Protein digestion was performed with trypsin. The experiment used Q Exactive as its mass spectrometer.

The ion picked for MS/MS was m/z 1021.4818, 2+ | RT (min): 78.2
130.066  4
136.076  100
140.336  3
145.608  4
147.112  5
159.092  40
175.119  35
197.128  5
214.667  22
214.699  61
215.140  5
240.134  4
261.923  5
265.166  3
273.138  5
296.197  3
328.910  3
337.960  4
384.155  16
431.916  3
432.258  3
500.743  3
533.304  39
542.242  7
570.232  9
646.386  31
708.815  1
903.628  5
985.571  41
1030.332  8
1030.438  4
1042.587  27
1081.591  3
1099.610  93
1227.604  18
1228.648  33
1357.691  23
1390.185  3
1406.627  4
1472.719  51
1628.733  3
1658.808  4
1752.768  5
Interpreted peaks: [(175.119, "y1 +R"), (432.258, "y4 +ASV"), (533.304, "y5 +T"), (646.386, "y6 +I"), (985.571, "y9 +PEI"), (1042.587, "y10 +G"), (1099.610, "y11 +G"), (1228.648, "y12 +E"), (1357.691, "y13 +E"), (1472.719, "y14 +D"), (1658.808, "y15 +W"), (384.155, "b3 +YGY"), (570.232, "b4 +W"), (1081.591, "y11-H2O"), (542.242, "a4"), (197.128, "int. IT-H2O"), (215.140, "int. IT"), (136.076, "imm(Y)"), (159.092, "imm(W)")]
Best hit: YGYWDEEGGPEIITASVR
Reliability: confident
Modified residues: none; Elemental formula: C92H132N22O31; Precursor error: +3.0 ppm; Explained intensity: 76%; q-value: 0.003